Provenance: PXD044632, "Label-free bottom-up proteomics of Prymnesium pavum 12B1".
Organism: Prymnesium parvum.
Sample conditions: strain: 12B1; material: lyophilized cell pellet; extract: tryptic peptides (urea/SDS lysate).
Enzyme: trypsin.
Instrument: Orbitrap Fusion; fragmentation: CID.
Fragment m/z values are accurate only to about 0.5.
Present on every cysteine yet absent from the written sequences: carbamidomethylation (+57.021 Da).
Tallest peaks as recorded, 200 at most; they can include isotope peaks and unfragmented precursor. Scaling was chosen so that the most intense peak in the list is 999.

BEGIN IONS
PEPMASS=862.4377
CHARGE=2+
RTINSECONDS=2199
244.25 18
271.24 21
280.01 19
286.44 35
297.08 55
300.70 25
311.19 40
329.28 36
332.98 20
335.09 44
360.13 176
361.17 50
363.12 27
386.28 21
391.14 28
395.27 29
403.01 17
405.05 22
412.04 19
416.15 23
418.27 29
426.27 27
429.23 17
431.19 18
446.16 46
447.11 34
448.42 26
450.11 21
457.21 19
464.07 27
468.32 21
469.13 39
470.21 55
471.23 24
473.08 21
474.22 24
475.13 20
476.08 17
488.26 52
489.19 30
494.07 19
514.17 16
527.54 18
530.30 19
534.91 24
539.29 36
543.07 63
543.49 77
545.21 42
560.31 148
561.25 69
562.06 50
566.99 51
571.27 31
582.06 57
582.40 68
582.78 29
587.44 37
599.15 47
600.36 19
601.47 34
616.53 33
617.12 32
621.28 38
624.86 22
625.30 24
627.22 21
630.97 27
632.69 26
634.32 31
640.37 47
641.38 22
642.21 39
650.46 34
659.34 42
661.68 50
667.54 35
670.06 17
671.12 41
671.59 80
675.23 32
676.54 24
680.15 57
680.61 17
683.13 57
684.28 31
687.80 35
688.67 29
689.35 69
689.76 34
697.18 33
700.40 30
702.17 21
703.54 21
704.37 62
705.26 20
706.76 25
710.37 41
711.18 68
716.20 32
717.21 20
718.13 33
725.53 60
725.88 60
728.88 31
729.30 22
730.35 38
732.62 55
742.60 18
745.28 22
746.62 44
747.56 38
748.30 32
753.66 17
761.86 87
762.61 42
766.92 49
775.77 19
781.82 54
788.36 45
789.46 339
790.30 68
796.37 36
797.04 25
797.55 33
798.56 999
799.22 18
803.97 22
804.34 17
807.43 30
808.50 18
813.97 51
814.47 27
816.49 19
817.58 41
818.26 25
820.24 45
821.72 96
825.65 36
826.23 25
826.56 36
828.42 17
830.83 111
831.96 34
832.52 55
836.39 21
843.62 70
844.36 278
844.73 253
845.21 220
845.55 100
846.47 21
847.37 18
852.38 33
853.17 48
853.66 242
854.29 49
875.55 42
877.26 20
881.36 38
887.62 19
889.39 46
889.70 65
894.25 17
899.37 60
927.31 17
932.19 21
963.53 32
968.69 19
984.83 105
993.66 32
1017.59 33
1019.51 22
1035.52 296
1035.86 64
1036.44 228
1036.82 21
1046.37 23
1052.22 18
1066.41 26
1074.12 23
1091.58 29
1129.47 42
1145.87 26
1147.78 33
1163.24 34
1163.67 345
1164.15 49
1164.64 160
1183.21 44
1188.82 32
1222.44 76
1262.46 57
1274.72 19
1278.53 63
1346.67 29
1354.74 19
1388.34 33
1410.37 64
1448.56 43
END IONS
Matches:
  GGSPFDKPIHQGVQEK: confident, 99%
PTMs: none
Molecular formula: C76H118N22O24
Cleavages seen: 6 of 15
Observed mass: 1722.861 Da
What each peak is:
* 1163.67 = y10+
* 789.46 = b15++
* 1035.52 = y9+
* 853.66 = prec-H2O++
* 1164.64 = b11+
* 560.31 = y5+
* 761.86 = y13++
* 689.35 = b7+
* 446.16 = b5+
* 1017.59 = y9-H2O+
* 807.43 = y7-H2O+
* 1019.51 = b10-NH3+